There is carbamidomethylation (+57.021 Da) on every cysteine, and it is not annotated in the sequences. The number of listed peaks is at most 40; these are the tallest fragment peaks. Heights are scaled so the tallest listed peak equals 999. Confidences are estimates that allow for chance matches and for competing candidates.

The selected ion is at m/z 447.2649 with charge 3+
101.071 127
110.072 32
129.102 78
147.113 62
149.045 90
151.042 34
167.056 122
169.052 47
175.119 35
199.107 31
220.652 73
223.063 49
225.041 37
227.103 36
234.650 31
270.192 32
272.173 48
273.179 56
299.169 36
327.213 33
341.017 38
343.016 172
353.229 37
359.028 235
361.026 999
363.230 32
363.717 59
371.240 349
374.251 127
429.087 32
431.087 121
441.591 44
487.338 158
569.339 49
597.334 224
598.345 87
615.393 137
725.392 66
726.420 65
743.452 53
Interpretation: RLTPEQQLARK [99%]
Monoisotopic mass: 1338.7732 Da
Protein's organism: Ectocarpus siliculosus
Order not fixed by the main ion series: R1-L2, A9-R10
Marked peaks: 101.071 (immonium Q) | 129.102 (y1-H2O+) | 147.113 (y1+) | 234.650 (b4++) | 270.192 (b2+) | 299.169 (b5++) | 353.229 (b3-H2O+) | 363.717 (y6-NH3++) | 371.240 (b3+) | 374.251 (y3+) | 441.591 (precursor-NH3+++) | 487.338 (y4+) | 569.339 (a5+) | 597.334 (b5+) | 615.393 (y5+) | 725.392 (b6+) | 726.420 (y6-NH3+) | 743.452 (y6+)

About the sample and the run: organism=Ectocarpus siliculosus. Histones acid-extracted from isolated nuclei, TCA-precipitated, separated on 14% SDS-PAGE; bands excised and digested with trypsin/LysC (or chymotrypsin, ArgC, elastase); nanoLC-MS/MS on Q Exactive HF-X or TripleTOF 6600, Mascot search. The sample: strain: Ec32; material: histones from isolated nuclei; extract: acid-extracted histones, SDS-PAGE gel band, protease digest. The sample was digested using trypsin. Note that the data were acquired on Q Exactive HF-X with HCD fragmentation.